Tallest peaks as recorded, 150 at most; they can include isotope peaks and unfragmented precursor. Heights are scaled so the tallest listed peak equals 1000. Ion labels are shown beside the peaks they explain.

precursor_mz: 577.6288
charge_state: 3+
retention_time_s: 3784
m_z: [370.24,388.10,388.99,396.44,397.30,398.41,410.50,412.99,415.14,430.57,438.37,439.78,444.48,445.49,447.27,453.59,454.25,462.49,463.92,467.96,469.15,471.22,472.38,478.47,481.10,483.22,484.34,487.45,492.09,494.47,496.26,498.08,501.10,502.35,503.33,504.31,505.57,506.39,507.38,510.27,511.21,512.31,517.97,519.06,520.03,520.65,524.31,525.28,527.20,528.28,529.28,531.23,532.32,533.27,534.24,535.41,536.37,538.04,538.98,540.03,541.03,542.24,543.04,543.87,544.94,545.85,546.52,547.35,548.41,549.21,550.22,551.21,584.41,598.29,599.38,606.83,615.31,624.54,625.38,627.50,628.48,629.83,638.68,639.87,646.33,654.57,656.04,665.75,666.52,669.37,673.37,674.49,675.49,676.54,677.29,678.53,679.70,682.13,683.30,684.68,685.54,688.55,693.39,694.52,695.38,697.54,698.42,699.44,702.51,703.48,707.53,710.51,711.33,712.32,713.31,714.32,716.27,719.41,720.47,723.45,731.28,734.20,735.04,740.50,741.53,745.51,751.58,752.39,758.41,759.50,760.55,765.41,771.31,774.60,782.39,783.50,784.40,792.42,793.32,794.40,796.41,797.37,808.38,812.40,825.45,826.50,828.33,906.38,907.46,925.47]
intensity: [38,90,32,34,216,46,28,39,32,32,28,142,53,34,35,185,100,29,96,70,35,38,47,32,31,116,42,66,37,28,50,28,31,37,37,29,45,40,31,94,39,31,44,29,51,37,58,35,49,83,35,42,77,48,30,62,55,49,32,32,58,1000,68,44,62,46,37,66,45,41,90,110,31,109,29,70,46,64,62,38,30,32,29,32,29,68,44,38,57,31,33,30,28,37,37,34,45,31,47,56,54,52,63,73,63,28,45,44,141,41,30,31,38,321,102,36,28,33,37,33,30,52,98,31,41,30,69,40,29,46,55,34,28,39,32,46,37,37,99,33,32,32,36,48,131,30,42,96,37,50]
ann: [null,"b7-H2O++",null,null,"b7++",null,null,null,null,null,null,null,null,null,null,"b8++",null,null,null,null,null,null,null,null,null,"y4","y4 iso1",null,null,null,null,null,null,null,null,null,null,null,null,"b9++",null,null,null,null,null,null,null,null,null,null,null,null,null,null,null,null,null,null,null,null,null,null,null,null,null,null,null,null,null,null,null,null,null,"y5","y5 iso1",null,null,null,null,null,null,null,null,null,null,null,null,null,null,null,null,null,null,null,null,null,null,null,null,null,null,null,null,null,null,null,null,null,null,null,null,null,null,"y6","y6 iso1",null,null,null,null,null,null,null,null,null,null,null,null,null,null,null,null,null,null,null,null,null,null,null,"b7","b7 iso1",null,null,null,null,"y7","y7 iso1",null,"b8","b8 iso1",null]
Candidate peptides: {"DR[+10.0083]THGSEIINDLQGR[+10.0083]": "99%"}
Elemental formula: C57[13C]12H115N17[15N]8O26; Calculated monoisotopic mass: 1729.8610 Da; Precursor error: +2.0 ppm; Protein match: Rho-associated protein kinase 2 (ROCK2, O75116); Protein positions: 633-647; Organism: Homo sapiens; Order taken from the database: D1-E7, L12-R15

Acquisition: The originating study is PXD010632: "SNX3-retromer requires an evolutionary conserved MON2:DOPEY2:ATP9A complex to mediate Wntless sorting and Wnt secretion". The origin of the sample is Homo sapiens. Recorded for this sample: strain: RPE-1; material: cell lysate; extract: GFP nanotrap immunoprecipitation; silac channels: GFP (light), GFP-SNX3 (medium), GFP-SNX12 (heavy). The sample was digested using trypsin. MS instrument: LTQ Orbitrap Velos | fragmentation: CID. Fragments were measured at unit resolution, so match them within 0.5 m/z.